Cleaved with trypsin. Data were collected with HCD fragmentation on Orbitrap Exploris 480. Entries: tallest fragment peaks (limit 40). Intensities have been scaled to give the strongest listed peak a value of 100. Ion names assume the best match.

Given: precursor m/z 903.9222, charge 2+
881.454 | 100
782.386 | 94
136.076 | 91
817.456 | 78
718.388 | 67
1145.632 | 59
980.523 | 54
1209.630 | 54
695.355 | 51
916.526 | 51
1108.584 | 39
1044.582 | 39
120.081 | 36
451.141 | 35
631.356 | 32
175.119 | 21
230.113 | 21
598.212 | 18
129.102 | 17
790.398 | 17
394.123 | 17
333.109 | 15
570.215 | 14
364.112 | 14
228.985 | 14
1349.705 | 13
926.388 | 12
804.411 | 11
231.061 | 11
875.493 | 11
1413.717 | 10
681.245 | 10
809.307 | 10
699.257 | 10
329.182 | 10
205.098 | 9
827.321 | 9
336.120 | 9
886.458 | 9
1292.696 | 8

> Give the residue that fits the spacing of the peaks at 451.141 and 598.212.
The observed gap, 147.071, agrees with the residue mass of phenylalanine (F), 147.068.

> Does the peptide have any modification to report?
Yes, report oxidation on M13.

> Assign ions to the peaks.
120.081 is immonium F | 136.076 is immonium Y | 175.119 is y1 | 205.098 is internal-GF | 230.113 is internal-TQ | 231.061 is b2 | 329.182 is internal-TQV | 336.120 is internal-DYG | 394.123 is b3 | 451.141 is b4 | 598.212 is b5 | 631.356 is y5-CH4SO | 681.245 is b6-H2O | 695.355 is y5 | 699.257 is b6 | 718.388 is y6-CH4SO | 782.386 is y6 | 809.307 is b7-H2O | 817.456 is y7-CH4SO | 827.321 is b7 | 881.454 is y7 | 916.526 is y8-CH4SO | 926.388 is b8 | 980.523 is y8 | 1044.582 is y9-CH4SO | 1108.584 is y9 | 1145.632 is y10-CH4SO | 1209.630 is y10 | 1292.696 is y11-CH4SO | 1413.717 is y12

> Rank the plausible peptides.
DDYGFTQVVSPLM[+15.9949]YR
Probability correct: 0.99

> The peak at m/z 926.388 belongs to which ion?
What appears at m/z 926.388 is b8, namely the first 8 residues (DDYGFTQV), charge 1+.

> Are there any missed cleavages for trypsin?
Count: 0.